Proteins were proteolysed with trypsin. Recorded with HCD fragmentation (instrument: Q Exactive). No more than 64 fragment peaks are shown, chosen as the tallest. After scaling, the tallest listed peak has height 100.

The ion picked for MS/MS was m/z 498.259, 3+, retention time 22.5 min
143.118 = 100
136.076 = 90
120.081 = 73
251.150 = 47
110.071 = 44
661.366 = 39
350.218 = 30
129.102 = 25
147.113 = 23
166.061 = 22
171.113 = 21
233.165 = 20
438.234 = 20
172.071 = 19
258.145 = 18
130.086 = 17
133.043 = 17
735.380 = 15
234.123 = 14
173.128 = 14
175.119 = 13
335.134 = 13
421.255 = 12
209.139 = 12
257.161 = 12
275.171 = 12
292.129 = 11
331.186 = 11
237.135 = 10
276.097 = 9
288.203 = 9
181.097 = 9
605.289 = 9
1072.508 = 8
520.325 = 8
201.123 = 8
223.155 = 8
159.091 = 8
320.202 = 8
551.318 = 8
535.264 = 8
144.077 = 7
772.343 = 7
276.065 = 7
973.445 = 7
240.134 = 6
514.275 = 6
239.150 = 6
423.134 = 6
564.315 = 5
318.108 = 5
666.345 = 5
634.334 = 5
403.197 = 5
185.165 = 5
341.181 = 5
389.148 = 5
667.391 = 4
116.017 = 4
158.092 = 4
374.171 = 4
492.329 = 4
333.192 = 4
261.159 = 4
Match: AVIHVFC[+57.0215]DLYQK
Confidence: firm, 99%
Runners-up: none close
PTMs: carbamidomethylation on C7
Chemical formula: C69H105N17O18S
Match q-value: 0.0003
Neutral mass: 1491.755 Da
Explained peaks: [(110.07, "immonium H"), (120.08, "immonium F"), (129.10, "y1-H2O"), (130.09, "y1-NH3"), (133.04, "immonium C(cam)"), (136.08, "immonium Y"), (143.12, "a2"), (147.11, "y1"), (171.11, "b2"), (209.14, "int HV-CO"), (223.16, "int IH-CO"), (237.14, "int HV"), (251.15, "int IH"), (257.16, "y2-H2O"), (258.15, "y2-NH3"), (275.17, "y2"), (276.07, "int C[+57.0215]D"), (292.13, "int YQ"), (350.22, "int VIH"), (389.15, "int C[+57.0215]DL"), (421.26, "b4"), (423.13, "int FC[+57.0215]D"), (438.23, "y3"), (492.33, "a5"), (520.33, "b5"), (551.32, "y4"), (605.29, "y9^2+"), (666.35, "y5"), (667.39, "b6"), (973.45, "y7"), (1072.51, "y8")]